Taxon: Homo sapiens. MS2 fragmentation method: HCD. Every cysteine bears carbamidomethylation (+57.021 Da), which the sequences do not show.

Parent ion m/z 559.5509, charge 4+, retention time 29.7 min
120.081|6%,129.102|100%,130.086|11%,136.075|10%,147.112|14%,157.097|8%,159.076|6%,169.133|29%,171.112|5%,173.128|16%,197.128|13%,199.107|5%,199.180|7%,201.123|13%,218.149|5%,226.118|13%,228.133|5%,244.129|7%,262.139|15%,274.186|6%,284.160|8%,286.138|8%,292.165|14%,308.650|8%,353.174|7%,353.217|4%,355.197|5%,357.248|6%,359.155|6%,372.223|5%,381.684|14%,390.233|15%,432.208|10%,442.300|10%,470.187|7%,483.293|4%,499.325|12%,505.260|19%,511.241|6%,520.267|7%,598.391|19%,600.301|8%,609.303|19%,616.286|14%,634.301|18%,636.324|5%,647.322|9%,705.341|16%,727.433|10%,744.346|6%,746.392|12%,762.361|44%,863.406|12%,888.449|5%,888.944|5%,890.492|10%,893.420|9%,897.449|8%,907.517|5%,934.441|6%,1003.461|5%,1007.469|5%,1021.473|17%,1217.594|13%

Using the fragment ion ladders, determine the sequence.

Since the precursor at m/z 559.5509 has charge 4+, its neutral mass is 2234.174 Da.

y ions, from the C-terminus, starting at water plus a proton (19.018):
y1 147.112: +128.094 = K
y2 262.139: +115.027 = D
y3 390.233: +128.094 = K
y4 505.260: +115.027 = D
y5 634.301: +129.041 = E
y6 705.341: +71.040 = A
y7 762.361: +57.020 = G
y8 863.406: +101.045 = T
y9 934.441: +71.035 = A
y10 1021.473: +87.032 = S
y12 1217.594: +196.121 = perhaps P + V (order unknown)
Difference between MH+ and the last y ion: 1017.59 = an unresolved gap

b series, N-terminal residue first, counted from a proton (1.007):
b ion 442.300: +441.293 = an unresolved gap
b ion 499.325: +57.025 = G
b ion 598.391: +99.066 = V
b ion 727.433: +129.042 = E
b ion 890.492: +163.059 = Y

Given the precursor mass, the b ion at 890.492 and the y ion at 1217.594 break bonds that are 128.10 apart: K

So far the sequence reads <441.293>GVEYK<196.121>SATGAEDKDK, with masses in place of the unread parts.

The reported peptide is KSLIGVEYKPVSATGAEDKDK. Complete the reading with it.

441.293 Da is KSLI, whose residues add up to 441.295.
196.121 Da is PV, whose residues add up to 196.121.
Total: 2234.179 Da calculated, 2234.174 Da from the precursor.

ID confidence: near certain
Matched peaks: 129.102: y1-H2O; 130.086: y1-NH3; 136.075: Y immonium; 147.112: y1; 157.097: int GV; 159.076: int SA; 169.133: int PV-CO; 171.112: int IG; 173.128: int SL-CO; 197.128: int PV; 199.107: b2-NH3; 201.123: int SL; 244.129: y2-H2O; 262.139: y2; 284.160: int PVS; 286.138: int GVE; 292.165: int YK; 308.650: y5-H2O²⁺; 353.174: y6²⁺; 355.197: int PVSA; 359.155: int DKD; 372.223: y3-H2O; 381.684: y7²⁺; 390.233: y3; 432.208: y8²⁺; 442.300: b4; 499.325: b5; 505.260: y4; 511.241: y10²⁺; 598.391: b6; 600.301: y12-H2O²⁺; 609.303: y12²⁺; 616.286: y5-H2O; 634.301: y5; 636.324: y18³⁺; 705.341: y6; 727.433: b7; 744.346: y7-H2O; 762.361: y7; 863.406: y8; 888.449: y17-H2O²⁺; 888.944: y17-NH3²⁺; 890.492: b8; 897.449: y17²⁺; 934.441: y9; 1003.461: y10-H2O; 1021.473: y10; 1217.594: y12